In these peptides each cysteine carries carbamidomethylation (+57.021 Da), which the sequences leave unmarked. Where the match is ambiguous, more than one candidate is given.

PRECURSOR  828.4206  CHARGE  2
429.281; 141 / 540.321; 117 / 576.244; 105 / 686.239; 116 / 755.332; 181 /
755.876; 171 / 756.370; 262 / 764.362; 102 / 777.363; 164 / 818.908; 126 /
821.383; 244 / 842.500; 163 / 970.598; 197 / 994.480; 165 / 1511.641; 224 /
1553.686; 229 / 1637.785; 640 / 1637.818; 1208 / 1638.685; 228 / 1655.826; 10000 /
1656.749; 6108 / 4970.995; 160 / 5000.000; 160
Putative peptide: EYYDDKGVEKPGKK
P(correct): 60%
Observed mass: 1654.827 Da
Interpreted peaks:
y4: 429.281
b5: 686.239
y8: 842.500
y9: 970.598
prec: 1655.826

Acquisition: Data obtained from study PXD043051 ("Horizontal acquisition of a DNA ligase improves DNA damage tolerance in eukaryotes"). Sample origin: Adineta vaga. Conditions of this sample: material: whole animal soluble protein extract. Protein cleavage by trypsin. Instrument = timsTOF Pro.